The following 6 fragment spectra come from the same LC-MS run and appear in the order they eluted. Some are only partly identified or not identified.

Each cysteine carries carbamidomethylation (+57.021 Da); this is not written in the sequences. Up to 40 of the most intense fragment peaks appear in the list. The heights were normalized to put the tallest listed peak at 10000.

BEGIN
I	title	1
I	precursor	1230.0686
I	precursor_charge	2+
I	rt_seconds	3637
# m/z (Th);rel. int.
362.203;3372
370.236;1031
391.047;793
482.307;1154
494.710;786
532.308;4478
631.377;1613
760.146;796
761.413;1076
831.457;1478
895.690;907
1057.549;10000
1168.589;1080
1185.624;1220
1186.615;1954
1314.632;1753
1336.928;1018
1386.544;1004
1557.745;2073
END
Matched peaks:
362.203: y3 +SQK
532.308: y5 +GI
631.377: y6 +V
831.457: y8 +AE
1057.549: y10 +PE
1185.624: y11 +Q
1557.745: y14 +NEE
1168.589: y11-NH3
Interpretation: LDVNSNCVNEEQPEAEVGISQK - 0.90
Precursor mass error: -2.3 ppm
Order not fixed by the main ion series: L1-V8, N9-E11, P13-E14, A15-E16, G18-I19, S20-K22

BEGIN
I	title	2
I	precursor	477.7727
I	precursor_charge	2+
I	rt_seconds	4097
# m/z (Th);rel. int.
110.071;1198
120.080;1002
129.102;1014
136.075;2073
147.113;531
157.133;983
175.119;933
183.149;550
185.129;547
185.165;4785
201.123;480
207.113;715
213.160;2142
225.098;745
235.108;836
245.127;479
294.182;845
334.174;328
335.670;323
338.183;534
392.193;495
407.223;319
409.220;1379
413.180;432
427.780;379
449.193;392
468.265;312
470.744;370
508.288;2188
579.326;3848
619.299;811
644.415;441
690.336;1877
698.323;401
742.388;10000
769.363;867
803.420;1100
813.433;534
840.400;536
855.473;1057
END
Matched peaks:
175.119: y1 +R
409.220: y3 +FS
508.288: y4 +V
579.326: y5 +A
742.388: y6 +Y
855.473: y7 +L
213.160: b2 +VL
245.127: y2-NH3
392.193: y3-NH3
185.165: a2
207.113: int YA-CO
235.108: int YA
334.174: int YAV
120.080: imm F
136.075: imm Y
Interpretation: VLYAVFSR - 0.99
Precursor mass error: -2.7 ppm
Order not fixed by the main ion series: F6-S7
Probably mixed in: SSHTWVALSHIAGLCNR (4+, m/z 477.99): b4 413.180, y3 449.193, y5 619.299, y6 690.336, b6 698.323, b7 769.363, y7 803.420

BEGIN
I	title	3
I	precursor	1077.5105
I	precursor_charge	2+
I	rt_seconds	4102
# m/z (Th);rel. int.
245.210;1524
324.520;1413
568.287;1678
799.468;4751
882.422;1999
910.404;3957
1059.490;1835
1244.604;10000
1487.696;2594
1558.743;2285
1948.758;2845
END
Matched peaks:
1244.604: y12
1487.696: y14 +GW
1558.743: y15 +A
910.404: b10
882.422: a10
Interpretation: GGSGLSHAGWPGSTPSVSDLER - 0.60

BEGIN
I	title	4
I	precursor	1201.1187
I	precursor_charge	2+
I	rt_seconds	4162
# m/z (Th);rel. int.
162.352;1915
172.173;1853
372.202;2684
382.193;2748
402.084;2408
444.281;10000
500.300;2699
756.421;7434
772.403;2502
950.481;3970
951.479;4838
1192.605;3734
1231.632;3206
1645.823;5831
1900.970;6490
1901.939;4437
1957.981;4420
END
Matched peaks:
444.281: y4
756.421: y7 +PSQ
772.403: b8
1645.823: b16
1957.981: b19 +PSQ
1192.605: precursor-NH3++
Interpretation: VVSSEGGRPSVDLSFQPSQPLSK - 0.60

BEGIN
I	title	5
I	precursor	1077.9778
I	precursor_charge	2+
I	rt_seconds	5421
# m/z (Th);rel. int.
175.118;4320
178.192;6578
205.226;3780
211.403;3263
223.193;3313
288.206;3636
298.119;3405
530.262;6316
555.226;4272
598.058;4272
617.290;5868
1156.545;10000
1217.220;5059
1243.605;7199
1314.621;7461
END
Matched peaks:
175.118: y1 +R
530.262: y4 +PEE
617.290: y5 +S
1156.545: y10
1243.605: y11 +S
1314.621: y12 +A
298.119: b2 +[Gln->pyro-Glu]-QW
555.226: b5 +EAG
Interpretation: [Gln->pyro-Glu]-QWEAGSAGAASPEELASPEER - 0.90
Precursor mass error: -4.2 ppm
Order not fixed by the main ion series: Q1-W2, E3-G5, S6-A9, P12-A16, P18-E20

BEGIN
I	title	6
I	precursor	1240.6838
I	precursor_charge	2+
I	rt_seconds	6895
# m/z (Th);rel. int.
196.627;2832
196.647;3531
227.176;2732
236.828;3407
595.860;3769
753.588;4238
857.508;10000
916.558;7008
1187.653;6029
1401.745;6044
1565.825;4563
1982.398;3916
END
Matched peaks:
857.508: y8
1187.653: y11 +SKD
1401.745: y13 +VD
227.176: b2 +LL
916.558: b8
Interpretation: LLSFLKDVYVDSKDPVSSLQVK - 0.60

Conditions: The sample was sourced from Homo sapiens. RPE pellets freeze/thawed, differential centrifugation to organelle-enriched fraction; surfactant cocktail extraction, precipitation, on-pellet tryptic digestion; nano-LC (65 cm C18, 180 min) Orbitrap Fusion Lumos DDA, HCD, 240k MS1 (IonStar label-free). The sample: material: retinal pigment epithelium, organelle-enriched fraction; clinical group: no AMD (Minnesota Grading System stage 1). The proteins had been digested by trypsin. Spectra were acquired on Orbitrap Fusion Lumos.